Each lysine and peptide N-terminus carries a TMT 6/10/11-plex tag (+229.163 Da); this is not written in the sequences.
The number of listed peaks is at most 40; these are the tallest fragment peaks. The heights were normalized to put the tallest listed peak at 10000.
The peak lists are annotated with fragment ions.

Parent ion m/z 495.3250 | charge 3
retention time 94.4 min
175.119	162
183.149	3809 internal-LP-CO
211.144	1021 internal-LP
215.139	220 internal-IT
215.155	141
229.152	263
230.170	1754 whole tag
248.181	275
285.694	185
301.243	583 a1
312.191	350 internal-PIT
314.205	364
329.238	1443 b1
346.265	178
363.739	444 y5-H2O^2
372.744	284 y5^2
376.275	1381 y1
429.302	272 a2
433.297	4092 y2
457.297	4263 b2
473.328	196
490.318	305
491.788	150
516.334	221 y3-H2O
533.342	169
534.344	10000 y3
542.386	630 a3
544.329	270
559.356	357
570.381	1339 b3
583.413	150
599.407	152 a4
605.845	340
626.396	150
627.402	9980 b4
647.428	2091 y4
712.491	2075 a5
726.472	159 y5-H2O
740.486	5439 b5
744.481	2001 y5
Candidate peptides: {"VQIGLPITGK": "99%"}
PTMs: only the fixed ones
Chemical formula: C63[13C]8H124N14[15N]2O17
Calculated mass: 1482.9539 Da
Matched intensity: 94%
Backbone bonds with an ion: 9 of 9
Source protein: GEO08318p1 (nkt, Q8SX06)
Protein positions: 37-46

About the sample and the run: Species: Drosophila melanogaster. The peptides come from proteins digested with trypsin. Instrument: Orbitrap Fusion; fragmentation: HCD.